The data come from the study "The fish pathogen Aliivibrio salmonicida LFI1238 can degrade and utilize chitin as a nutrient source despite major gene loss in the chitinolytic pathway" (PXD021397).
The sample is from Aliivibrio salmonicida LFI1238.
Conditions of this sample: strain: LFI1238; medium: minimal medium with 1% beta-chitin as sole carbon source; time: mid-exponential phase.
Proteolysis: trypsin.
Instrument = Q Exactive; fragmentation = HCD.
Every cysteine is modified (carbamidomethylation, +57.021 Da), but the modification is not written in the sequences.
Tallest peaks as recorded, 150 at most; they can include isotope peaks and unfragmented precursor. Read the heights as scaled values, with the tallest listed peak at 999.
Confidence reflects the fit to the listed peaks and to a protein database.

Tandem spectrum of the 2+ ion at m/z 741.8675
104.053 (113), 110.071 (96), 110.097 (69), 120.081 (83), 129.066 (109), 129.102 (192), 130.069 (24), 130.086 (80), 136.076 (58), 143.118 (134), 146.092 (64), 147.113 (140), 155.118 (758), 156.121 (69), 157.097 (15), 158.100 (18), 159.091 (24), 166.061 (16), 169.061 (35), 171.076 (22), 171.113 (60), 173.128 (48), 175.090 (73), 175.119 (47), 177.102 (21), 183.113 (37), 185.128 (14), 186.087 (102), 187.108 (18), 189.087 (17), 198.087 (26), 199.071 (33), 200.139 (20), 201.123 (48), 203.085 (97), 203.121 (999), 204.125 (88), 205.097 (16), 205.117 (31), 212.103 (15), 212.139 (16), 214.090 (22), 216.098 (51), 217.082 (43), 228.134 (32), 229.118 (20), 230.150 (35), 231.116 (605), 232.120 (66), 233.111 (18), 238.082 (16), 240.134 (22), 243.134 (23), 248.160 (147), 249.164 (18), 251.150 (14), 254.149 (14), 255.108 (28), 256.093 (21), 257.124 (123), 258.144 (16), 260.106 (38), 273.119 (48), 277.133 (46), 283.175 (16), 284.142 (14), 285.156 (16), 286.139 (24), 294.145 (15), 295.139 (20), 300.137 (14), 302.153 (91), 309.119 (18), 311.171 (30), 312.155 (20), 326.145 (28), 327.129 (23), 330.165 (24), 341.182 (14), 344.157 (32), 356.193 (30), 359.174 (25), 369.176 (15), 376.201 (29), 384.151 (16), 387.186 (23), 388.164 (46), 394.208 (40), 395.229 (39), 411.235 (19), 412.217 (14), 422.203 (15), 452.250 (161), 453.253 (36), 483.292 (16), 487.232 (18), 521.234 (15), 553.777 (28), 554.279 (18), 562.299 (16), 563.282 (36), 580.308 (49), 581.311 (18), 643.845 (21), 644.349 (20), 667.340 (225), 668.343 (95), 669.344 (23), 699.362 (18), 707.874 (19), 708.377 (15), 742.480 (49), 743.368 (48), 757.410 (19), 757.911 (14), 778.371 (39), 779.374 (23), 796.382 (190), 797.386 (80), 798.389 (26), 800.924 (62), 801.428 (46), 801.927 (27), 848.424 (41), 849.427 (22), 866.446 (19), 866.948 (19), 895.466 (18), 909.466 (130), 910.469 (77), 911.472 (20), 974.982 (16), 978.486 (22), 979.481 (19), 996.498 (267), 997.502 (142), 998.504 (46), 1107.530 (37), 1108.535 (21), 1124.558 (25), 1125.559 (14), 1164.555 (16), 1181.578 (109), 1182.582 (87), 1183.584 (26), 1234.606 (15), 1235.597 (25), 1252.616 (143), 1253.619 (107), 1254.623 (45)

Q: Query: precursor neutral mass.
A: With 1.00728 as the proton mass, (m/z − 1.00728) × 2 = 1481.720 Da.

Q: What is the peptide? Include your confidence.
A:
  VMAGQSLESQGFTK (confident)

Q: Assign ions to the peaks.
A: 104.053: imm(M) | 120.081: imm(F) | 129.066: internal AG | 129.102: y1-H2O | 130.069: internal AG M+1 | 130.086: y1-NH3 | 147.113: y1 | 173.128: internal SL-CO | 175.090: internal MA-CO | 177.102: internal GF-CO | 183.113: internal SL-H2O | 186.087: internal GQ | 189.087: internal ES-CO | 198.087: internal QS-H2O | 199.071: internal ES-H2O | 201.123: internal SL | 203.085: internal MA | 203.121: a2 | 204.125: a2 M+1 | 205.097: internal GF | 216.098: internal QS | 217.082: internal ES | 230.150: y2-H2O | 231.116: b2 | 232.120: b2 M+1 | 243.134: internal LE | 248.160: y2 | 249.164: y2 M+1 | 255.108: internal GQS-H2O | 257.124: internal AGQ | 260.106: internal MAG | 273.119: internal GQS | 284.142: b3-H2O | 302.153: b3 | 312.155: internal SLE-H2O | 330.165: internal SLE | 344.157: internal AGQS | 359.174: b4 | 388.164: internal MAGQ | 395.229: y3 | 452.250: y4 | 453.253: y4 M+1 | 487.232: b5 | 553.777: y10-H2O^2+ | 554.279: y10-H2O^2+ M+1 | 562.299: y5-H2O | 563.282: y5-NH3 | 580.308: y5 | 581.311: y5 M+1 | 667.340: y6 | 668.343: y6 M+1 | 669.344: y6 M+2 | 778.371: y7-H2O | 779.374: y7-H2O M+1 | 796.382: y7 | 797.386: y7 M+1 | 798.389: y7 M+2 | 909.466: y8 | 910.469: y8 M+1 | 911.472: y8 M+2 | 978.486: y9-H2O | 996.498: y9 | 997.502: y9 M+1 | 998.504: y9 M+2 | 1107.530: y10-NH3 | 1108.535: y10-NH3 M+1 | 1124.558: y10 | 1125.559: y10 M+1 | 1164.555: y11-NH3 | 1181.578: y11 | 1182.582: y11 M+1 | 1183.584: y11 M+2 | 1234.606: y12-H2O | 1235.597: y12-NH3 | 1252.616: y12 | 1253.619: y12 M+1 | 1254.623: y12 M+2